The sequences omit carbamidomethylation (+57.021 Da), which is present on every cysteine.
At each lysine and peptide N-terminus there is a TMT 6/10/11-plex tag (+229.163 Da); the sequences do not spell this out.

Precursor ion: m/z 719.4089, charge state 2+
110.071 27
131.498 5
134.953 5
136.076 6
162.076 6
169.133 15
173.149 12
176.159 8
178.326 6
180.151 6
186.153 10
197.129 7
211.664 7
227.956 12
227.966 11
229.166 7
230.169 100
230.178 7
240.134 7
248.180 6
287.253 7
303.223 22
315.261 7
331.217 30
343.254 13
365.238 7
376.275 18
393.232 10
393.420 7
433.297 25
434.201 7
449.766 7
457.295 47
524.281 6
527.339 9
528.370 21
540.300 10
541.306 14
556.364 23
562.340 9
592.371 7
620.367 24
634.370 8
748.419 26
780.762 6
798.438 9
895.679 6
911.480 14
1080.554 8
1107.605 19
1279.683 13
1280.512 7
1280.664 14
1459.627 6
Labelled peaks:
* 136.076 = Imm-Y
* 230.169 = cleaved tag
* 303.223 = a1
* 331.217 = b1
* 376.275 = y1
* 433.297 = y2
* 527.339 = b3
* 562.340 = y3
* 748.419 = y4
* 911.480 = y5
* 1107.605 = y7
Proposed peptide: TPVYWEGK, 99%
Modified residues: only the fixed ones | Formula: C63[13C]8H106N12[15N]2O17 | Mass error: -2.6 ppm | Cleavages seen: 6 of 7 | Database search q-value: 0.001 | Protein match: LD21067p (PAPLA1, Q9VLS7) | Location: 1433-1440 | Precursor neutral mass: 1436.803 Da

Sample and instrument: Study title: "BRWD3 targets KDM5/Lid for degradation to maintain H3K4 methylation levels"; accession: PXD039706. Species of origin: Drosophila melanogaster. Conditions of this sample: material: embryos; time: 18-24 h after egg laying; extract: anti-HA immunoprecipitation; mixed conditions: BRWD3-HA IP and Oregon-R control IP, 3 replicates each. Cleaved with trypsin. Acquisition details: instrument Orbitrap Fusion, fragmentation HCD.